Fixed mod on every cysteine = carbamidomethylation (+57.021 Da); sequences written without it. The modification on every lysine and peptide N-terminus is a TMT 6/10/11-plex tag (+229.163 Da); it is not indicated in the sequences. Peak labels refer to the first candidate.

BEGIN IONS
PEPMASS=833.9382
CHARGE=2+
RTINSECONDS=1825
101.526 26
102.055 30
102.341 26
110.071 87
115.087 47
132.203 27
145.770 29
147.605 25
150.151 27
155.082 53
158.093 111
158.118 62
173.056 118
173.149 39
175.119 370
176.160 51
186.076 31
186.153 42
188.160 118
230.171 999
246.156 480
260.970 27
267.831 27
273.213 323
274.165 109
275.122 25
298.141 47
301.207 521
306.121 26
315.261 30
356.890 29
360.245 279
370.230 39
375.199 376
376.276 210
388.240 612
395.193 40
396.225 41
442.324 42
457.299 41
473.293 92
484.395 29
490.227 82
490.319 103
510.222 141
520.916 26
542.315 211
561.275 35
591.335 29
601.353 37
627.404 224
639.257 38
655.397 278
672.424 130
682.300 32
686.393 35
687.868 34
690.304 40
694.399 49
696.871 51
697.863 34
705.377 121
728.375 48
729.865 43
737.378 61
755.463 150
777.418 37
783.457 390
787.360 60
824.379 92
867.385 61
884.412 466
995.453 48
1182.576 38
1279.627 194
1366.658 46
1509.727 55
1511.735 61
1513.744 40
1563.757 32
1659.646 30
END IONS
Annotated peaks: 230.171 whole tag; 388.240 b2; 301.207 b1; 246.156 y2; 884.412 y8; 783.457 b6; 375.199 y3; 175.119 y1; 273.213 a1; 360.245 a2; 655.397 b5; 627.404 a5; 542.315 b4; 1279.627 y12; 755.463 a6; 510.222 PPAED internal; 158.093 y1-NH3; 490.227 y4; 867.385 y8-NH3; 787.360 y7; 155.082 PG internal; 995.453 y9-NH3; 298.141 PAE internal; 1366.658 y13; 457.299 a3; 396.225 PGLQ internal; 690.304 y6; 395.193 PPAE internal; 370.230 b2-H2O; 1182.576 y11; 102.055 E immonium
Proposed peptide: ASPGLQPPAEDEAR
Match probability: 99%
Precursor error: +5.6 ppm; Matched intensity: 72%; Protein's organism: Mus musculus; Observed mass: 1665.862 Da

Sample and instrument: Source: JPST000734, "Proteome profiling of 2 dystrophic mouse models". Sample from Mus musculus. Recorded for this sample: strain: C57BL/6 background; material: tibialis anterior muscle; health: mixed: healthy and Duchenne muscular dystrophy models; multiplexed genotypes: wild type, mdx, mdx52 (3 mice each); fraction: IEF fraction 28. enzyme=trypsin. Instrument: Q Exactive; fragmentation: HCD.